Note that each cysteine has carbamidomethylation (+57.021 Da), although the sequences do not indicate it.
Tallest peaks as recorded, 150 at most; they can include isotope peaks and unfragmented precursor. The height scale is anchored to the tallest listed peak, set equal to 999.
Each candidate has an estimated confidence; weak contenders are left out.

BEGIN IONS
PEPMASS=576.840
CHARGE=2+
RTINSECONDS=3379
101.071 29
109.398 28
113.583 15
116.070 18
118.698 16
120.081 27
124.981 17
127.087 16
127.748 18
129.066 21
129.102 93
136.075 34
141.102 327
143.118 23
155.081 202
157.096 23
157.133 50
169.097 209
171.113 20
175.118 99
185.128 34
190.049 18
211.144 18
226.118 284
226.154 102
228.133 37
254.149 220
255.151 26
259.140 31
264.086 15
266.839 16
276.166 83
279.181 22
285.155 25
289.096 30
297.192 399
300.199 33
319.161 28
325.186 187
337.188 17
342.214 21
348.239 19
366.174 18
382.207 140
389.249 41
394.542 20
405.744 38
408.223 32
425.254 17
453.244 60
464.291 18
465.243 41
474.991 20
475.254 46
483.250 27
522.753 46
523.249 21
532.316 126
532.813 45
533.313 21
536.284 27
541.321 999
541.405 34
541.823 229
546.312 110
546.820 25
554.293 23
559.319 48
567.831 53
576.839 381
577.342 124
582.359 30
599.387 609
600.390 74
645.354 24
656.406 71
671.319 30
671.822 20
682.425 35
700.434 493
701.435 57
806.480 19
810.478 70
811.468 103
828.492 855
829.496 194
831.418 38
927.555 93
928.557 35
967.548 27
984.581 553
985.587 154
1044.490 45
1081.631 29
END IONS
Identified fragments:
175.118 → y1
276.166 → y2
389.249 → y3
599.387 → y5
300.199 → y5(2+)
700.434 → y6
828.492 → y7
927.555 → y8
984.581 → y9
1081.631 → y10
541.321 → y10(2+)
169.097 → b2
226.118 → b3
325.186 → b4
453.244 → b5
554.293 → b6
259.140 → y2-NH3
582.359 → y5-NH3
682.425 → y6-H2O
810.478 → y7-H2O
811.468 → y7-NH3
405.744 → y7-H2O(2+)
967.548 → y9-NH3
532.316 → y10-H2O(2+)
536.284 → b6-H2O
141.102 → a2
297.192 → a4
567.831 → precursor-H2O(2+)
576.839 → precursor(2+)
127.087 → int PG-CO
129.102 → int GV-CO
155.081 → int PG
157.096 → int GV
211.144 → int PL
228.133 → int VQ
254.149 → int PGV
285.155 → int GVQ
382.207 → int PGVQ
101.071 → imm. Q
255.151 → int PGV isotope
532.813 → y10-H2O(2+) isotope
533.313 → y10-H2O(2+) 2nd isotope
541.823 → y10(2+) isotope
577.342 → precursor(2+) isotope
600.390 → y5 isotope
701.435 → y6 isotope
829.496 → y7 isotope
928.557 → y8 isotope
985.587 → y9 isotope
Possible identities:
- APGVQTPLITR: 99%
Mods: none
Chemical formula: C51H89N15O15
Theoretical neutral mass: 1151.6663 Da
Bonds covered: 9 of 10
Order taken from the database: P7-L8

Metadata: The specimen is from Marchantia polymorpha. Experimental condition: run type: fraction series; material: thallus with rhizoids; pooled conditions: Tak-1, Tak-2, Mpfer-1, Mpmri-1; extract: strong cation exchange fractionation; fraction: SCX fraction 7. The peptides result from digestion with trypsin. Mass spectrometer: Q Exactive Plus. Fragmentation method: HCD.